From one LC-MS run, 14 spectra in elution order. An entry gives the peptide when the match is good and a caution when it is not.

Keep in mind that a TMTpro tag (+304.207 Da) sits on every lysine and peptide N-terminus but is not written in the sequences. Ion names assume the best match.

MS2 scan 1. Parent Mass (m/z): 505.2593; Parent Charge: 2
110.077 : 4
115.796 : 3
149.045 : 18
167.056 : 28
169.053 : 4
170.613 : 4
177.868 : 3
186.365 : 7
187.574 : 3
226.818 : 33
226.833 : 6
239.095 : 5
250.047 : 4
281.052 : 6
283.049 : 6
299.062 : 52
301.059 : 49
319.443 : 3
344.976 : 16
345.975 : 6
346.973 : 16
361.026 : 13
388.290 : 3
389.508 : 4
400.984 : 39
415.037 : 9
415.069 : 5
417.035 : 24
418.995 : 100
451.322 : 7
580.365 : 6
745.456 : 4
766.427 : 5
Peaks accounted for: no assignments
Match: not identified

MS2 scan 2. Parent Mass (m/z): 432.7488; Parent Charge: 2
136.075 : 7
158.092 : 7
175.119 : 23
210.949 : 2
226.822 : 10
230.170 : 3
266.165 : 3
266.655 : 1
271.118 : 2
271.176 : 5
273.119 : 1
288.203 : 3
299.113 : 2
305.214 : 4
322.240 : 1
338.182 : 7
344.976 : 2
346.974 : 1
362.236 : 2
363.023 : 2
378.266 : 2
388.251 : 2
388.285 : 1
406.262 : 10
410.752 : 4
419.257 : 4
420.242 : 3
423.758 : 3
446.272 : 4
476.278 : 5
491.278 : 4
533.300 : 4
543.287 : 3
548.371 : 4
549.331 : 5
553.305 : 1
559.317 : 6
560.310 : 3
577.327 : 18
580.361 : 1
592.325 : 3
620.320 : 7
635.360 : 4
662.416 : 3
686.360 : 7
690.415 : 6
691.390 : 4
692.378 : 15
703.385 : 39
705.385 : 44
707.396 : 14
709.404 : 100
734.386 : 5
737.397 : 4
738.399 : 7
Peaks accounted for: no assignments
Match: unidentified

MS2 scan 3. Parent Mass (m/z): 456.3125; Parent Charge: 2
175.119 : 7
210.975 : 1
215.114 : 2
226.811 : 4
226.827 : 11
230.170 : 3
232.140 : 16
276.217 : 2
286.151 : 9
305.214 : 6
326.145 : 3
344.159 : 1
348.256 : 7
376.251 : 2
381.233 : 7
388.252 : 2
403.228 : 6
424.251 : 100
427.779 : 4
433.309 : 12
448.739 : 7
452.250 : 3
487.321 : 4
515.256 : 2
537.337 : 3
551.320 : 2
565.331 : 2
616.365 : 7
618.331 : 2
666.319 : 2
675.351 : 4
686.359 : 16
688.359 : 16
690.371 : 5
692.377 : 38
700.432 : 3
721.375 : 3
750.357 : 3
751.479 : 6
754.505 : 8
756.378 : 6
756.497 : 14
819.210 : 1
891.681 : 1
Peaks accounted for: no assignments
Match: none found

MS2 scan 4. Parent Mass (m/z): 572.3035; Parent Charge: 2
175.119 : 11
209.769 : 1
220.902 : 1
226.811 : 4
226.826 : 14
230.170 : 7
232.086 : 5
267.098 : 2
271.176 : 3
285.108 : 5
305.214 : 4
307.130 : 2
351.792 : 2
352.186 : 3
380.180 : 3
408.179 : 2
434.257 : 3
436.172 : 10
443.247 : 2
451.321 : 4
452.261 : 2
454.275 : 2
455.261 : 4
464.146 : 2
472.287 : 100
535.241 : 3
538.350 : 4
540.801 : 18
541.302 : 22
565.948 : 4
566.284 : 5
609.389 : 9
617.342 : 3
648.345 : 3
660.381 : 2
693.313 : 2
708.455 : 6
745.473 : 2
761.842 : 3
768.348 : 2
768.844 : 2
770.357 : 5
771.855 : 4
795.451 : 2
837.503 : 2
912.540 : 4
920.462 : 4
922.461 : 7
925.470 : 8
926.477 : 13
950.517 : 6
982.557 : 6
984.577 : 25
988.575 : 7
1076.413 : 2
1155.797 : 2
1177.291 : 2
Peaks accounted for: no assignments
Match: no peptide assigned

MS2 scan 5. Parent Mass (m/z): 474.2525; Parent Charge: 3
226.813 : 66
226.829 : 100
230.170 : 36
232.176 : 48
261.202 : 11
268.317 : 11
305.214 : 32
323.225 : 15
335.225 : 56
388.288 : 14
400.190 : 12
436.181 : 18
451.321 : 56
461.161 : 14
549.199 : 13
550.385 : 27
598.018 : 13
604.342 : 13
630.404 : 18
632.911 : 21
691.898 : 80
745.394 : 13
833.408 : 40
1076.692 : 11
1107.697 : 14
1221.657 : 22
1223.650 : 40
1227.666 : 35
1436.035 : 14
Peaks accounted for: no assignments
Match: not identified

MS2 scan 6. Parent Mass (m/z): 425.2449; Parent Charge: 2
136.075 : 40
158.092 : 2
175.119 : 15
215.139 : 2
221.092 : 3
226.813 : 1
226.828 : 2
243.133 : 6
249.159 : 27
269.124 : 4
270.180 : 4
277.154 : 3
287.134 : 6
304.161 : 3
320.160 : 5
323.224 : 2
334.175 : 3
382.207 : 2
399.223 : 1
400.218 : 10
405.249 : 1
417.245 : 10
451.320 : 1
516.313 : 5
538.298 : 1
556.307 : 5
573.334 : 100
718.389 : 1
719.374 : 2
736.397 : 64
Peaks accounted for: no assignments
Match: unidentified

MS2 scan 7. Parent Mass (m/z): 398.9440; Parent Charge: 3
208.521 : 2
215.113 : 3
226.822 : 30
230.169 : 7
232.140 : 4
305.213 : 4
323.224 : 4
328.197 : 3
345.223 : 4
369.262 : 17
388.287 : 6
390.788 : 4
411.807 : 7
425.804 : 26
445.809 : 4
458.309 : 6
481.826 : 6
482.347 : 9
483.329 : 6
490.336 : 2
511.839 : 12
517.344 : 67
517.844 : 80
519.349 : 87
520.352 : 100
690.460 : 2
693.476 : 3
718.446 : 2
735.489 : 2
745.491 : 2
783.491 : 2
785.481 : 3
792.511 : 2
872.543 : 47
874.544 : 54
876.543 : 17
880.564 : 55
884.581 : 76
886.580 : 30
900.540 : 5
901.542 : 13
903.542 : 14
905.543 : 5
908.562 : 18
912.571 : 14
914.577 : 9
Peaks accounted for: no assignments
Match: unassigned

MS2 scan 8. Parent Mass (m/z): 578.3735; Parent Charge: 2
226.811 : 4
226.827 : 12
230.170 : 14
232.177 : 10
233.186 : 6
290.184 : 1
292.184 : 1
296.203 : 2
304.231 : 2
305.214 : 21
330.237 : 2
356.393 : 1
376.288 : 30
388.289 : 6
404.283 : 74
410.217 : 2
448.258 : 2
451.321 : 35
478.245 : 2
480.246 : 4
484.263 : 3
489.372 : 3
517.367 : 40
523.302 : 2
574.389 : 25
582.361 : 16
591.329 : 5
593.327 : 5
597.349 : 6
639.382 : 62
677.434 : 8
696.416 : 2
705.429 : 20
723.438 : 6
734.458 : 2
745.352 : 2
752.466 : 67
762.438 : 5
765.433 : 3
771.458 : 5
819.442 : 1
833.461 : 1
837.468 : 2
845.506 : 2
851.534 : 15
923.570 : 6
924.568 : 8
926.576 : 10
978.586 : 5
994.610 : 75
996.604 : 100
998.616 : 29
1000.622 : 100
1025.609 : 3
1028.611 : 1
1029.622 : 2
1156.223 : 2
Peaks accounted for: no assignments
Match: no confident match

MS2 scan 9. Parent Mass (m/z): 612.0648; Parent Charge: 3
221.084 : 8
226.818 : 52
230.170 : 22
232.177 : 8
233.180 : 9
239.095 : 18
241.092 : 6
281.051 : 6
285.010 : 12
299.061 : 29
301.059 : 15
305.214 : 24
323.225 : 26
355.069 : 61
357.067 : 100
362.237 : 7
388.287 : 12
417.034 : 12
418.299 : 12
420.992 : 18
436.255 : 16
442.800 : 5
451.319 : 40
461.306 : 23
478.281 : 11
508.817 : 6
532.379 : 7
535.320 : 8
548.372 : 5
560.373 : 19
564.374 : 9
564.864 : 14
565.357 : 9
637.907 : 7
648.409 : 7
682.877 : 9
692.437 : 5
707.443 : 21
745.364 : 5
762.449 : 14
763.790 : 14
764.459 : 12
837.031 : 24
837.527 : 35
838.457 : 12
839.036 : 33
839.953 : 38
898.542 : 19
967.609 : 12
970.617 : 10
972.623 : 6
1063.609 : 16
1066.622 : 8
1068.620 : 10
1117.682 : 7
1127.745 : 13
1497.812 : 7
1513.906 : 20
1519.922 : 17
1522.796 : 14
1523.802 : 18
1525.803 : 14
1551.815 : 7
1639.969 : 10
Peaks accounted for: y(1) = 451.319 | y(4) = 1127.745 | y(4)^2 = 564.374 | y(5)^2 = 637.907 | b(1) = 362.237 | b(2) = 461.306 | b(3) = 560.373 | b(4) = 707.443 | b(7)^2 = 692.437 | a(3) = 532.379 | cleaved tag = 305.214
Match: GVVFPFKK
Certainty: fair, 70%

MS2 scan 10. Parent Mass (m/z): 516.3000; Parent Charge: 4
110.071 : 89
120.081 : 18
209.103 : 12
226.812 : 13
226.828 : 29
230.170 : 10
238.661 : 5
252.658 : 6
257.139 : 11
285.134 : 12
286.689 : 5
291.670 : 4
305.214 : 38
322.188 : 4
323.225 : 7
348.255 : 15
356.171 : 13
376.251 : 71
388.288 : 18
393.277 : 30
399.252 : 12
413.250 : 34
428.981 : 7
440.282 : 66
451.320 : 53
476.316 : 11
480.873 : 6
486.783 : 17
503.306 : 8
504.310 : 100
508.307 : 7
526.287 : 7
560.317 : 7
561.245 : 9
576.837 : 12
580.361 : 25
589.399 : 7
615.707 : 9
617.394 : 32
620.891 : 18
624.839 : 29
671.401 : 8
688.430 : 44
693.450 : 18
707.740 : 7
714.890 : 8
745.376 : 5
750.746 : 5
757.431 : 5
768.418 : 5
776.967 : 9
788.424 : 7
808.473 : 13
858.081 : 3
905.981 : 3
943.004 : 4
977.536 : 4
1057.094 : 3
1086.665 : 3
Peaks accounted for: no assignments
Match: no reliable match

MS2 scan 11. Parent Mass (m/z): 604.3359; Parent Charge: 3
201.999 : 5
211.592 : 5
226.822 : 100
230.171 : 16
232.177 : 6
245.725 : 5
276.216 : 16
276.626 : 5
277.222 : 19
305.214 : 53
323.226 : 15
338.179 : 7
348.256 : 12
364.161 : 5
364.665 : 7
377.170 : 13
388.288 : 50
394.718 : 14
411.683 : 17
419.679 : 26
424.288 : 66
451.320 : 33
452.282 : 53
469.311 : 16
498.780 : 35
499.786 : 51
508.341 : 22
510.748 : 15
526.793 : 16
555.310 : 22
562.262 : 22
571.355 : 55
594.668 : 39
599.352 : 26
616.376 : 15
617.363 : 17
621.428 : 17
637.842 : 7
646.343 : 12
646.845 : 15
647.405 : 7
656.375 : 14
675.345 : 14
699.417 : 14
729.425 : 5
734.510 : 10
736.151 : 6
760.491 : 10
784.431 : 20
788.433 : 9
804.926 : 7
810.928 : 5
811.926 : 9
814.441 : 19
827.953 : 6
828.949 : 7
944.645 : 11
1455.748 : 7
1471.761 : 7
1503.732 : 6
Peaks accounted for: no assignments
Match: none found

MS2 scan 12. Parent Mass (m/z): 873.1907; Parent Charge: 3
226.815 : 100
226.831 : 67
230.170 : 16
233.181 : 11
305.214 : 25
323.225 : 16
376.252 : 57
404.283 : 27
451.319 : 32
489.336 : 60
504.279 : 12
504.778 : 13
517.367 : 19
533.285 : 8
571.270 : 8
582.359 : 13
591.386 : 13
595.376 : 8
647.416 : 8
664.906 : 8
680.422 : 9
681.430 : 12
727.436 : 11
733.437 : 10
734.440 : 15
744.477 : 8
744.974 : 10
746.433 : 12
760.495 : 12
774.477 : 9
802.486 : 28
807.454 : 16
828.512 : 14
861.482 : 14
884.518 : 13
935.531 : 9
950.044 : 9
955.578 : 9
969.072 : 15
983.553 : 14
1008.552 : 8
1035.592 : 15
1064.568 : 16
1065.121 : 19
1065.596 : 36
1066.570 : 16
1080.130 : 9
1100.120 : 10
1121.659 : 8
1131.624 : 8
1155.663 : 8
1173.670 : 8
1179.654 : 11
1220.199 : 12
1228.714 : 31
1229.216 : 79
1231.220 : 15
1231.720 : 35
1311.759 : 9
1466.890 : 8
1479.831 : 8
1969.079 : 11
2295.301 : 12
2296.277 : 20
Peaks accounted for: y(1) = 451.319 | y(2) = 582.359 | y(3) = 681.430 | y(6) = 983.553 | y(13)^2 = 1065.121 | y(14)^2 = 1121.659 | b(1) = 376.252 | b(2) = 489.336 | b(5) = 828.512 | b(8)^2 = 744.477 | b(12)^2 = 969.072 | cleaved tag = 305.214 | b(8)^2+i = 744.974
Match: ALPELLKNFSSQVMK
Certainty: good, 95%

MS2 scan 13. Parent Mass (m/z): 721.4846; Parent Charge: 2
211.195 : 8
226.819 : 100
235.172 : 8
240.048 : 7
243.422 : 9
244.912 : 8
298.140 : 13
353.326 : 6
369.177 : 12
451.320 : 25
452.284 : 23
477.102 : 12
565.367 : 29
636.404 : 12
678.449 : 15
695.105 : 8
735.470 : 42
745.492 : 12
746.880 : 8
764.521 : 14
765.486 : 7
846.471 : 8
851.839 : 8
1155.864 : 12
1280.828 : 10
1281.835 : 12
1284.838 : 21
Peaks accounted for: y(1) = 451.320 | y(4) = 764.521 | b(1) = 452.284 | b(2) = 565.367 | b(3) = 678.449 | b(4) = 765.486
Match: FLLSLLK
Certainty: fair, 65%
Could also be: FLISLIK, speculative, 10%

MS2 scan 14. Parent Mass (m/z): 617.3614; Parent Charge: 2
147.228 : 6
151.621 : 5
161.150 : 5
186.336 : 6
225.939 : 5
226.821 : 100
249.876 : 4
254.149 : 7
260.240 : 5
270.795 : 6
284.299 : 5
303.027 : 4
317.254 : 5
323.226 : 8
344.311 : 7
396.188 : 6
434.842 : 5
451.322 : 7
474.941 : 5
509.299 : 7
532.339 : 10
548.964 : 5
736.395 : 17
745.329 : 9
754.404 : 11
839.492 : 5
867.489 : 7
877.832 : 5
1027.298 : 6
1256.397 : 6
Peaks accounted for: no assignments
Match: no confident match

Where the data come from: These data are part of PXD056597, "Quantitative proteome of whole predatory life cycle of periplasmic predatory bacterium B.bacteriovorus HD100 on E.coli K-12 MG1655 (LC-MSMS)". The sample was taken from Bdellovibrio bacteriovorus HD100. Sample conditions: strain: HD100 and K-12 MG1655; material: cell pellet; genotype: wild type; medium: Ca/HEPES buffer. Protease used: trypsin. These spectra were measured on Orbitrap Fusion Lumos.